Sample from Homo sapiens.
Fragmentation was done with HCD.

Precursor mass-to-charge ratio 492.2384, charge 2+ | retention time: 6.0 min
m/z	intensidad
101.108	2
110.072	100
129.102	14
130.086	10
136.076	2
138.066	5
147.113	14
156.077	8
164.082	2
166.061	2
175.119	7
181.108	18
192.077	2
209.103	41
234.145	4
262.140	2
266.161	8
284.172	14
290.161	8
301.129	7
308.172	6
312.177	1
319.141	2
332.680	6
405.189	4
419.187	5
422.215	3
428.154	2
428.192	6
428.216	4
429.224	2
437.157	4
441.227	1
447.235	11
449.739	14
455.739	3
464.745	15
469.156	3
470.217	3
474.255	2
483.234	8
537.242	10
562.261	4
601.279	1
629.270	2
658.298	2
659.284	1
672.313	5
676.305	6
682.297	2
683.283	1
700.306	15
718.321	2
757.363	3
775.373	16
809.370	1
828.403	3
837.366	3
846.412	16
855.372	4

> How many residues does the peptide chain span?
8 residues.

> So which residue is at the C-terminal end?
Lysine, i.e. K.

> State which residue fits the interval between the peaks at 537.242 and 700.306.
It works out to 163.064, which fits tyrosine (Y) (residue mass 163.063).

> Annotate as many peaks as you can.
147.113 y1 +K
284.172 y2 +H
447.235 y3 +Y
562.261 y4 +N[+0.9840]
676.305 y5 +N
775.373 y6 +V
846.412 y7 +A
209.103 b2 +HA
308.172 b3 +V
422.215 b4 +N
537.242 b5 +N[+0.9840]
700.306 b6 +Y
837.366 b7 +H
419.187 b7²⁺
129.102 y1-H2O
130.086 y1-NH3
266.161 y2-H2O
429.224 y3-H2O
659.284 y5-NH3
290.161 b3-H2O
405.189 b4-NH3
682.297 b6-H2O
683.283 b6-NH3
181.108 a2
672.313 a6
809.370 a7
483.234 p-H2O²⁺
301.129 internal YH
101.108 imm. K
110.072 imm. H
136.076 imm. Y

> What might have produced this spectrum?
HAVNN[+0.9840]YHK - 0.98